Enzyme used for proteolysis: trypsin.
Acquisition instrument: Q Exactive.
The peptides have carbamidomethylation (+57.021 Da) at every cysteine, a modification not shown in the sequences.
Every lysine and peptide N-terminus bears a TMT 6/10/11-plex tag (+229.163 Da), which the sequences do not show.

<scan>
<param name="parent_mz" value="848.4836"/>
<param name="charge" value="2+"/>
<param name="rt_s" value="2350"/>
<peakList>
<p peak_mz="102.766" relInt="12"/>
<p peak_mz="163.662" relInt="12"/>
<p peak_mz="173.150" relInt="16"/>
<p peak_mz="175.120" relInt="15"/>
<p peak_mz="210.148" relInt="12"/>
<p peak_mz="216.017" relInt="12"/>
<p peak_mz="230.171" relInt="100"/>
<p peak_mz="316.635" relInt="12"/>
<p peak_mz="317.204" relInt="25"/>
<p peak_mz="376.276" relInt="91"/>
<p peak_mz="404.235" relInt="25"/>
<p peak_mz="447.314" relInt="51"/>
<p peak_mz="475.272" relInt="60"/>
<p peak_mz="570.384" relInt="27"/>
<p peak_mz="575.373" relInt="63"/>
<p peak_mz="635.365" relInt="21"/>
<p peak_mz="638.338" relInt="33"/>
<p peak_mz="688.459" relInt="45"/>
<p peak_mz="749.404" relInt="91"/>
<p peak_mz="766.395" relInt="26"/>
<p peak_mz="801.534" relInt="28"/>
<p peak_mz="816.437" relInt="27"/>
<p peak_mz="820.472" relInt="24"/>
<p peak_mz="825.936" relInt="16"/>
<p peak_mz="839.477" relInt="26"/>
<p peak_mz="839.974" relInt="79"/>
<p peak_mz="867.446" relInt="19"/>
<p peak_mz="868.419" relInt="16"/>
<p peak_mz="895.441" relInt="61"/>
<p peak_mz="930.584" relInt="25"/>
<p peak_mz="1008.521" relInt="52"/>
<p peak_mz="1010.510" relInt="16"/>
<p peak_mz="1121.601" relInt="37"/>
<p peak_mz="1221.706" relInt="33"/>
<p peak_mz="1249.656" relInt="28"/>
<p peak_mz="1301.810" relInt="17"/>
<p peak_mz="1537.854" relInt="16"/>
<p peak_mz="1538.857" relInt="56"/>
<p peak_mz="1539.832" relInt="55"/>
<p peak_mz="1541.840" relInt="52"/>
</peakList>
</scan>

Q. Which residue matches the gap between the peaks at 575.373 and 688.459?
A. Spacing 113.086 -> leucine or isoleucine (L/I), residue mass 113.084.

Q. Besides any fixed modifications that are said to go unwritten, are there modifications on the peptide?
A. No.

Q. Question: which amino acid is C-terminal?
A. Lysine, i.e. K.

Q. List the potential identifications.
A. SSAYQELLQAK 99%

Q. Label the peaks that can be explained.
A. {"230.171": "cleaved tag", "317.204": "b1", "376.276": "y1", "404.235": "b2", "447.314": "y2", "475.272": "b3", "575.373": "y3", "638.338": "b4", "688.459": "y4", "766.395": "b5", "801.534": "y5", "839.477": "precursor-H2O^2+", "839.974": "precursor-NH3^2+", "867.446": "a6", "895.441": "b6", "930.584": "y6", "1008.521": "b7", "1121.601": "b8", "1221.706": "y8", "1249.656": "b9"}

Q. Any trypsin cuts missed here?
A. There are none.

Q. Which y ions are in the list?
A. y1, y2, y3, y4, y5, y6 and y8.

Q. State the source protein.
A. Regulator of G-protein signaling 7 (Rgs7, O54829), residues 441 to 451.